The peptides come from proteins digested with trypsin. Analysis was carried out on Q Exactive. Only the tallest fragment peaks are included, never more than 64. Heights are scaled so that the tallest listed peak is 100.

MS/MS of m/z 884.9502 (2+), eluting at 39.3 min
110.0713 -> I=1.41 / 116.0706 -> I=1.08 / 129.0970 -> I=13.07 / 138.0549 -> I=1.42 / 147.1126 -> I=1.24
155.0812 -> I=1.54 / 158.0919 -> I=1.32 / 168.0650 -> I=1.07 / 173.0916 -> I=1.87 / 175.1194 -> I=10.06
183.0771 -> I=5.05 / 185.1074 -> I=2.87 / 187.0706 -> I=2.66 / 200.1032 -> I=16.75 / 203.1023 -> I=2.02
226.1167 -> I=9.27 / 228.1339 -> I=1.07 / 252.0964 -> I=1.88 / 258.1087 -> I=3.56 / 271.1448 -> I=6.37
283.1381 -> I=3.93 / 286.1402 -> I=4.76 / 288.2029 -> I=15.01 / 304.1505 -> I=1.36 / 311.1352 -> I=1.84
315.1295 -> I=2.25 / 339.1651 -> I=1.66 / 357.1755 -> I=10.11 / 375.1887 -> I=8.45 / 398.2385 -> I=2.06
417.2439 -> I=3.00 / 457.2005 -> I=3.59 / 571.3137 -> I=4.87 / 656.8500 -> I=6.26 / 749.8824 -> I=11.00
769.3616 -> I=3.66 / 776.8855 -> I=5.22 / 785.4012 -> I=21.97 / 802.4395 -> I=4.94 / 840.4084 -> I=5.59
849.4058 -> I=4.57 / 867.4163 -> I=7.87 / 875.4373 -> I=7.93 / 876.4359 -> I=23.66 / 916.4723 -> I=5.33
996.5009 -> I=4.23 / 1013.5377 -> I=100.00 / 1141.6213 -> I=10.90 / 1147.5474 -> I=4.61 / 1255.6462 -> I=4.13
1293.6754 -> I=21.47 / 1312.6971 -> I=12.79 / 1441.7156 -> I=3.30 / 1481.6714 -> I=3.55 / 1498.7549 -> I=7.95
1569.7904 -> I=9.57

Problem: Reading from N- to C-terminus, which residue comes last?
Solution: Arginine, symbol R.

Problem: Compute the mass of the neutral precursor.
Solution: (m/z − 1.00728) × 2 = 1767.886 Da.

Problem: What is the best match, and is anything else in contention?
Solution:
1) AQAGEGNKPNSANLELR	99%

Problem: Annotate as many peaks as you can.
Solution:
y1	175.1194
y2	288.2029
y3	417.2439
y7	802.4395
y8	916.4723
y9	1013.5377
y10	1141.6213
y10++	571.3137
y12	1312.6971
y12++	656.8500
y13	1441.7156
y14	1498.7549
y14++	749.8824
y15	1569.7904
y15++	785.4012
b2	200.1032
b3	271.1448
b5	457.2005
b15	1481.6714
y1-NH3	158.0919
y9-NH3	996.5009
y15-NH3++	776.8855
b2-NH3	183.0771
b4-NH3	311.1352
precursor-NH3++	876.4359
internal GE	187.0706
internal NL	228.1339
internal AGE	258.1087
internal AGEG	315.1295
internal NLE-H2O	339.1651
internal NLE	357.1755

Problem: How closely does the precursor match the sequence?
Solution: The calculated m/z is 884.9505, so the error is -0.3 ppm.

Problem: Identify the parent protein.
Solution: Pyridoxal kinase (PDXK, A0A8V0YBU4), residues 278 to 294.

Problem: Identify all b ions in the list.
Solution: b2, b3, b5 and b15.